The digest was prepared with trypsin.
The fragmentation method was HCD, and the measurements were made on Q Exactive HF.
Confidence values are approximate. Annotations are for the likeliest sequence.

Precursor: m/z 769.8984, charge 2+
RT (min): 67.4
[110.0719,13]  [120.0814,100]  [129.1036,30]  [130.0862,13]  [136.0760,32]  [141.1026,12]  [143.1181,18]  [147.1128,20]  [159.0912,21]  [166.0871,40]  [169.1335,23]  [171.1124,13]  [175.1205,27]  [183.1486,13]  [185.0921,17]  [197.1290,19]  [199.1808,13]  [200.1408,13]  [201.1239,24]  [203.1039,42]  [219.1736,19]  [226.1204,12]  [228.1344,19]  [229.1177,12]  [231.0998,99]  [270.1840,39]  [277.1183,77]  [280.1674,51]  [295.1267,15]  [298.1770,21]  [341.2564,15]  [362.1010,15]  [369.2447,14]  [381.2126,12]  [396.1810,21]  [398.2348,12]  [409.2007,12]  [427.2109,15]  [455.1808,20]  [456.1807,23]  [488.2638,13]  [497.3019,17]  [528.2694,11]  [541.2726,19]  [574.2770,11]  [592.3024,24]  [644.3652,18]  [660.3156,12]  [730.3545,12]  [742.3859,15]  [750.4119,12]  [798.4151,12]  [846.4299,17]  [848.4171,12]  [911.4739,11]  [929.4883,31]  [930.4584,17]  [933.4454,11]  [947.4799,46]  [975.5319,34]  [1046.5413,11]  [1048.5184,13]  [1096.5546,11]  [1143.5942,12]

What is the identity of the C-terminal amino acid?
F = phenylalanine.

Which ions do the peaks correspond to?
imm F at 120.0814 | a2 at 129.1036 | y1 at 166.0871 | b3 at 270.1840 | y2-H2O at 277.1183 | y2 at 295.1267 | b4 at 369.2447 | y3 at 396.1810 | int. GLVQ at 398.2348 | b5 at 497.3019 | y5-H2O at 574.2770 | y5 at 592.3024 | b6 at 644.3652 | b8 at 846.4299 | b9-H2O at 929.4883 | b9-NH3 at 930.4584 | b9 at 947.4799 | b11 at 1143.5942

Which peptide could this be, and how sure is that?
VGLVQFSDTPVTEF
Probability correct: 99%

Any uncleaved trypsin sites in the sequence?
Zero.